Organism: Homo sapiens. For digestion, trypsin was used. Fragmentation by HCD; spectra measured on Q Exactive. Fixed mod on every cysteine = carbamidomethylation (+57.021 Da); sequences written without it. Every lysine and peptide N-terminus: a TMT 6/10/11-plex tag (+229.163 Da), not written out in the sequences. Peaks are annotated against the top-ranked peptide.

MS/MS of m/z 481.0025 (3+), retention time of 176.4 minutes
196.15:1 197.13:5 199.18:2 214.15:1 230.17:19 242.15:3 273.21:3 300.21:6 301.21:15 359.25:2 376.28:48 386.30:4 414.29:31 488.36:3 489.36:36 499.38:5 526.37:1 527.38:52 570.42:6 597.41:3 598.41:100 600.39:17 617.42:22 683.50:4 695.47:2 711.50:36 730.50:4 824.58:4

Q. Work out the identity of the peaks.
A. 214.15 is int. LQ-28, 230.17 is whole tag, 242.15 is int. LQ, 273.21 is a1, 301.21 is b1, 359.25 is y1-17, 376.28 is y1, 386.30 is a2, 414.29 is b2, 489.36 is y2, 499.38 is a3, 527.38 is b3, 570.42 is a4, 598.41 is b4, 600.39 is y3-17, 617.42 is y3, 683.50 is a5, 711.50 is b5, 730.50 is y4, 824.58 is b6

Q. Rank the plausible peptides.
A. ALLALLQLK
ID confidence: confident